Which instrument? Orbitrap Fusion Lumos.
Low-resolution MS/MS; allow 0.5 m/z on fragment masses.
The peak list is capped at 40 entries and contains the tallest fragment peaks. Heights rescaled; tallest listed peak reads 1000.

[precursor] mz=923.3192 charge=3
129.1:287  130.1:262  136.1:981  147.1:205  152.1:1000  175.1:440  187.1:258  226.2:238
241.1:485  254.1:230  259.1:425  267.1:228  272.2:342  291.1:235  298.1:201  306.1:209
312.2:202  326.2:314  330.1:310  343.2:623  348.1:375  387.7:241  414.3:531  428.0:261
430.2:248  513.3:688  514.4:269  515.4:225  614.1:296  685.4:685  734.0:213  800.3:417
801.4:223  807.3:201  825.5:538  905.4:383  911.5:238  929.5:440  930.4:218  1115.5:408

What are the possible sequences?
  EHYS[Phospho]DS[Phospho]EEEEEEGEEDGDVAPAR (fairly high, 95%)

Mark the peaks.
175.1 y1; 343.2 y3; 414.3 y4; 513.3 y5; 685.4 y7; 800.3 y8; 929.5 y9; 1115.5 y11; 267.1 b2; 430.2 b3; 326.2 y3-17; 911.5 y9-18 or b14-18^2; 136.1 Imm-Y; 514.4 y5 M+1; 801.4 y8 M+1; 930.4 y9 M+1

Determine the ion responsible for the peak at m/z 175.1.
m/z 175.1, ion y1, the last residue (R), charge 1+.

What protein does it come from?
Inner nuclear membrane protein Man1 (Lemd3, Q9WU40), residues 258 to 280.

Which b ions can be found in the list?
b2 and b3.

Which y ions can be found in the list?
y1, y3, y4, y5, y7, y8, y9 and y11.